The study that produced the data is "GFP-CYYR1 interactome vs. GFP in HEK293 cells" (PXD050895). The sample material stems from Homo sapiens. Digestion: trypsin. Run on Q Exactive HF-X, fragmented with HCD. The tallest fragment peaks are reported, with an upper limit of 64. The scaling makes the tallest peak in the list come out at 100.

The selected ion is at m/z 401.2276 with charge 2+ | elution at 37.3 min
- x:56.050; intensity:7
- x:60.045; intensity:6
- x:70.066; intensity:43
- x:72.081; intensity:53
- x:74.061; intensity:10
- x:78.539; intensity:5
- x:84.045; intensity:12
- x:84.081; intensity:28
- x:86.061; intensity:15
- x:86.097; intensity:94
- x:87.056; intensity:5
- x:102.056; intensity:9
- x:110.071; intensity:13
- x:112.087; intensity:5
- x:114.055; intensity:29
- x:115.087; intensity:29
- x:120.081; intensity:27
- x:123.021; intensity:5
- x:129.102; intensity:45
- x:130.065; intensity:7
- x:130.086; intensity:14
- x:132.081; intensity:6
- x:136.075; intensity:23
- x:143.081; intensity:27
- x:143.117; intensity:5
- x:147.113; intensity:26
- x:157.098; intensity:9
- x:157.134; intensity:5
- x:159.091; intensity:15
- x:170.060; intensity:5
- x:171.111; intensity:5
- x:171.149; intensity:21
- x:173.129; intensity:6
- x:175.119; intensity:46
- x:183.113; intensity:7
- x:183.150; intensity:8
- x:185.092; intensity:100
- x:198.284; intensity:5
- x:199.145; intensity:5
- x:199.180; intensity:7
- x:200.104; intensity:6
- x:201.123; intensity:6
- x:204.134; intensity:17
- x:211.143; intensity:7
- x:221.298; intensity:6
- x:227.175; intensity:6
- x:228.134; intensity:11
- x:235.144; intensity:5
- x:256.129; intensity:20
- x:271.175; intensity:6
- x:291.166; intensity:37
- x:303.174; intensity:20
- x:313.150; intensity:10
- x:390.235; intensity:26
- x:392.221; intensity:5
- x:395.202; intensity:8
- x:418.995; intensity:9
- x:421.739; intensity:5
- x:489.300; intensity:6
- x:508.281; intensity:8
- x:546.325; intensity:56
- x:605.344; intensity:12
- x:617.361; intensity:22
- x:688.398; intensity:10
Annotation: 147.113 (y1) | 204.134 (y2) | 291.166 (y3) | 390.235 (y4) | 489.300 (y5) | 546.325 (y6) | 617.361 (y7) | 688.398 (y8) | 114.055 (b1) | 185.092 (b2) | 256.129 (b3) | 313.150 (b4) | 129.102 (y1-H2O) | 130.086 (y1-NH3) | 86.061 (a1) | 157.098 (a2) | 228.134 (a3) | 392.221 (precursor-H2O^2) | 115.087 (AA-CO internal) | 143.081 (AA internal) | 171.149 (VV-CO internal) | 199.145 (VV internal) | 200.104 (AAG internal) | 60.045 (S immonium) | 72.081 (V immonium) | 84.081 (K-NH3 immonium)
Proposed peptides:
1) (+42.01)-AAAGVVSGK - secure
Mods: acetylation on the N-terminus; Calculated monoisotopic mass: 800.4392 Da; Precursor error: +1.8 ppm; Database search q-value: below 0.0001; Species: Homo sapiens; Measured neutral mass: 800.441 Da; Residues whose order the peaks leave open: none